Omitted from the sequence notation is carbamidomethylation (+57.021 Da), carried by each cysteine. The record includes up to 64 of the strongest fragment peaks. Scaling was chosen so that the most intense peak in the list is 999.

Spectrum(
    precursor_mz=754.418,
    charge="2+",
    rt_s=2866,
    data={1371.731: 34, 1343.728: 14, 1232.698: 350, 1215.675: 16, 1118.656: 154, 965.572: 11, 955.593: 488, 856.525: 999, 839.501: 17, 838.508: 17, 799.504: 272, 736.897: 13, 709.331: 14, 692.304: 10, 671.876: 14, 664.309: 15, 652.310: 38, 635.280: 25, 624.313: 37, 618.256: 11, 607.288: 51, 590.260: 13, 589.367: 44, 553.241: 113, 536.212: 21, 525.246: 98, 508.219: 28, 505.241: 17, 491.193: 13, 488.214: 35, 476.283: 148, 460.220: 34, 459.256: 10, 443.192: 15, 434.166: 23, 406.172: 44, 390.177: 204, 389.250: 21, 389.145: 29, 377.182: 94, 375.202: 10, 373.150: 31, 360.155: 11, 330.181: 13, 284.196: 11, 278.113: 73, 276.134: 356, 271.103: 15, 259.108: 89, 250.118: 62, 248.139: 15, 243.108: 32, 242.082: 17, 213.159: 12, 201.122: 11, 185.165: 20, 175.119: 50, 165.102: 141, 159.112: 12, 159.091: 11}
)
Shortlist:
  FQNYVGPLISK(hib)R [highly likely]
Mods: hydroxyisobutyrylation on K11
Molecular formula: C70H110N18O19
Residues whose order the peaks leave open: F1-Q2, P7-L8
What each peak is: 175.119 [y1]; 201.122 [internal-IS]; 243.108 [internal-QN]; 248.139 [a2]; 250.118 [internal-NY-CO]; 259.108 [b2-NH3]; 276.134 [b2]; 278.113 [internal-NY]; 373.150 [b3-NH3]; 377.182 [internal-NYV]; 389.250 [y2]; 390.177 [b3]; 406.172 [internal-QNY]; 459.256 [y3-NH3]; 476.283 [y3]; 505.241 [internal-QNYV]; 525.246 [a4]; 536.212 [b4-NH3]; 553.241 [b4]; 589.367 [y4]; 624.313 [a5]; 635.280 [b5-NH3]; 652.310 [b5]; 671.876 [y11-H2O^2]; 692.304 [b6-NH3]; 709.331 [b6]; 799.504 [y6]; 838.508 [y7-H2O]; 839.501 [y7-NH3]; 856.525 [y7]; 955.593 [y8]; 1118.656 [y9]; 1215.675 [y10-NH3]; 1232.698 [y10]; 1343.728 [y11-NH3]

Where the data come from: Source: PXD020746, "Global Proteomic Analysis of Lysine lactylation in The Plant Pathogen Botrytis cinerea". Enzymatic digestion was performed using trypsin. Setup: Q Exactive HF, HCD.